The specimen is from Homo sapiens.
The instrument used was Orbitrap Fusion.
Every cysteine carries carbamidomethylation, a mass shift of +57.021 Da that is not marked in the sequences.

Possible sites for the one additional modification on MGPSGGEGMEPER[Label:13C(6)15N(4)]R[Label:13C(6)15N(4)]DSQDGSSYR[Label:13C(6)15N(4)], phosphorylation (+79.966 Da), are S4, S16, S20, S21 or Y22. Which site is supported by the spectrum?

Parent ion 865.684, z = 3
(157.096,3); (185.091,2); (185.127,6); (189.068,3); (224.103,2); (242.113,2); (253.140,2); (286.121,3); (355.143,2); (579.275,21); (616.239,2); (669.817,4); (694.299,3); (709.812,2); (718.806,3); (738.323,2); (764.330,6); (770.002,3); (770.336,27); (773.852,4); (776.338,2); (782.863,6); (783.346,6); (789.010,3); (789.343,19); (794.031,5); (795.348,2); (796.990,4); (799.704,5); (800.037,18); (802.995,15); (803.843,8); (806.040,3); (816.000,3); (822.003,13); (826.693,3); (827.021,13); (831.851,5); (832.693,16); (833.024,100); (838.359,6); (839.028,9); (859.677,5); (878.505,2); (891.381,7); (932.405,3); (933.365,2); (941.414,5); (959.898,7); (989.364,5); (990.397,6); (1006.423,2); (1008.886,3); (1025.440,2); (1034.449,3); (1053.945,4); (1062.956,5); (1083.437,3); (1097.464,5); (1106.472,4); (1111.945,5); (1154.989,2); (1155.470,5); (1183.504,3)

On the basis of y5+ at 579.275, y6+ at 694.299 and b18++ at 1008.886, the site that fits is S16, not S20. The ion evidence from y5+ at 579.275, y6+ at 694.299 and b18++ at 1008.886 matches a modified S16 and not a modification on S21. Looking at y5+ at 579.275, y6+ at 694.299 and b18++ at 1008.886, the match is with S16, not with Y22. The position is S16, as in MGPSGGEGMEPER[Label:13C(6)15N(4)]R[Label:13C(6)15N(4)]DS[Phospho]QDGSSYR[Label:13C(6)15N(4)].

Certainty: confident, 99%
Matched peaks: internal-PS-CO = 157.096 | internal-PS = 185.091 | y1+ = 185.127 | b2+ = 189.068 | internal-GPS-H2O = 224.103 | internal-GPS = 242.113 | b3+ = 286.121 | b4-H2O+ = 355.143 | y5+ = 579.275 | b7+ = 616.239 | y11-H3PO4++ = 669.817 | y6+ = 694.299 | y11++ = 718.806 | y13-H3PO4++ = 782.863 | y21+++ = 802.995 | b15++ = 803.843 | y22+++ = 822.003 | y13++ = 831.851 | p-H3PO4+++ = 833.024 | b16-H3PO4++ = 838.359 | p-H2O+++ = 859.677 | y8-H3PO4+ = 891.381 | y16-H3PO4++ = 941.414 | b18-H3PO4++ = 959.898 | y8+ = 989.364 | y16++ = 990.397 | b18++ = 1008.886 | y18-H3PO4++ = 1034.449 | y19-H3PO4++ = 1062.956 | y18++ = 1083.437 | y20-H3PO4++ = 1106.472 | y19++ = 1111.945 | y21-H3PO4++ = 1154.989 | y20++ = 1155.470 | y22-H3PO4++ = 1183.504